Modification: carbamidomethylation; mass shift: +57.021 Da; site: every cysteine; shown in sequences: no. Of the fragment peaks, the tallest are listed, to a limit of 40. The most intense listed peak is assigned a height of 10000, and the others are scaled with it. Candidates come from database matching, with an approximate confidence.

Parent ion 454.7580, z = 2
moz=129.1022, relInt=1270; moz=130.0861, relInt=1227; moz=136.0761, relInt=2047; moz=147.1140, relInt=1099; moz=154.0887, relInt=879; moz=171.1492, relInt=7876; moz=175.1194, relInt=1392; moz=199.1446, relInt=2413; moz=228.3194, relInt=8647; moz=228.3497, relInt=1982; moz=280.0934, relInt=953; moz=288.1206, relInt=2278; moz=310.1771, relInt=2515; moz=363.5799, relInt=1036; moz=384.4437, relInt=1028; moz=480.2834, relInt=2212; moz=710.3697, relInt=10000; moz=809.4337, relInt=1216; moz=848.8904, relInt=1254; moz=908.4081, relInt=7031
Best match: VVTEGLYK - secure
PTMs: none | Elemental formula: C42H69N9O13 | Calculated monoisotopic mass: 907.5015 Da | Explained intensity: 59% | Backbone bonds with an ion: 5 of 7 | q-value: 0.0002 | Species: Kingella kingae | Measured neutral mass: 907.501 Da | Stretches of unproven order: T3-E4, G5-L6
Peak labels:
129.10 → y1-H2O
130.09 → y1-NH3
136.08 → Y immonium
147.11 → y1
171.15 → a2
199.14 → b2
288.12 → internal TEG
310.18 → y2
480.28 → y4
710.37 → y6
809.43 → y7

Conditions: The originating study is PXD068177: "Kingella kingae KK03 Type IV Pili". The sample originates from Kingella kingae PYKK081. Experimental condition: strain: KK03; genotype: wild type; material: purified type IV pili; medium: chocolate agar. The digesting enzyme was trypsin. Mass spectrometer: Orbitrap Exploris 480.